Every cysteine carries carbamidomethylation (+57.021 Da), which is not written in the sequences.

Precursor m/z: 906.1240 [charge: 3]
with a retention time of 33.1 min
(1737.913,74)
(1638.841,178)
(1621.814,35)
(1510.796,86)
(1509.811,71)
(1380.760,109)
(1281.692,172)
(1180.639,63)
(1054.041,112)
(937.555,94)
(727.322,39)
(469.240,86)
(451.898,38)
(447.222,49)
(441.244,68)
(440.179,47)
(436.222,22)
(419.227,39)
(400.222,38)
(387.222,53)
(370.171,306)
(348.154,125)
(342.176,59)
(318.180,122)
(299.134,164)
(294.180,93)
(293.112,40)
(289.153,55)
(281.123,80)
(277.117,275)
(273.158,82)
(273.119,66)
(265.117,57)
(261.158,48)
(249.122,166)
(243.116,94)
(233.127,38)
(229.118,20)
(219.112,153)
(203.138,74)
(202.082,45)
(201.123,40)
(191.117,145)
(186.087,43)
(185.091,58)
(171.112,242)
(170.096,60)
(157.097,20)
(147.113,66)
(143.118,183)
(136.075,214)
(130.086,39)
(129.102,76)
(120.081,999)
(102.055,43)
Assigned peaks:
m/z 147.113: y1 +K
m/z 294.180: y2 +F
m/z 937.555: y7
m/z 1180.639: y9 +QD
m/z 1281.692: y10 +T
m/z 1380.760: y11 +V
m/z 1509.811: y12 +E
m/z 1638.841: y13 +E
m/z 1737.913: y14 +V
m/z 1054.041: y18(2+)
m/z 171.112: b2 +VA
m/z 318.180: b3 +F
m/z 447.222: b4 +E
m/z 129.102: y1-H2O
m/z 130.086: y1-NH3
m/z 1621.814: y13-NH3
m/z 143.118: a2
m/z 419.227: a4
m/z 157.097: int PS-CO
m/z 185.091: int PS
m/z 186.087: int NA
m/z 191.117: int AF-CO
m/z 201.123: int VT
m/z 202.082: int SN
m/z 219.112: int AF
m/z 229.118: int VE
m/z 249.122: int FE-CO
m/z 261.158: int LF
m/z 265.117: int EY-CO
m/z 273.119: int SNA
m/z 277.117: int FE
m/z 281.123: int PSN-H2O
m/z 293.112: int EY
m/z 299.134: int PSN
m/z 348.154: int AFE
m/z 370.171: int PSNA
m/z 440.179: int FEY
m/z 469.240: int PSNAV
m/z 102.055: Imm-E
m/z 120.081: Imm-F
m/z 136.075: Imm-Y
Rank 1: VAFEYPSNAVEEVTQDNFRLLFK
Reliability: near certain
Mods: none
Chemical formula: C125H186N30O38
Mass error: -1.6 ppm
Backbone bonds with an ion: 13 of 22
Organism: Equus caballus
Observed mass: 2715.350 Da
Residues whose order the peaks leave open: V1-A2, P6-A9, Q15-D16, N17-L21

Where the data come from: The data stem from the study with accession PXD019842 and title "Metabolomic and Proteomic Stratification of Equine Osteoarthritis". Sample source (organism): Equus caballus. Sample details: material: synovial fluid; extract: ProteoMiner depleted. Proteolysis was carried out with trypsin. The measurements were made on Q Exactive.